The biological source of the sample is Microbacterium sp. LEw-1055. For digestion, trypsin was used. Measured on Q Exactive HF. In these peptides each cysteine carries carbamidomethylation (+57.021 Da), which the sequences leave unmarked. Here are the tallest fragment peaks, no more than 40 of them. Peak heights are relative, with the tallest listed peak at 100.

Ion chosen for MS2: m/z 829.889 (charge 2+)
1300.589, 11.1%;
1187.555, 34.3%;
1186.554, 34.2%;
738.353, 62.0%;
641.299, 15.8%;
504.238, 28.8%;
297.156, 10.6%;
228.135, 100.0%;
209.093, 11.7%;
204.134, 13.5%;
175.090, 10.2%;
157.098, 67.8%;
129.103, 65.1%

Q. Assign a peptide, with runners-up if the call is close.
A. GVAMNPVDHPHGGGEGK - 0.99

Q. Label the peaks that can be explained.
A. a2 129.103 | b2 157.098 | y2 204.134 | b3 228.135 | y6 504.238 | y7 641.299 | y8 738.353 | y12 1186.554 | y12 13C 1187.555 | y13 1300.589

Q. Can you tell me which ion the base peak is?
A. m/z 228.135, ion b3, the first 3 residues (GVA), charge 1+.

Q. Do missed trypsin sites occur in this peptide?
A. There are none.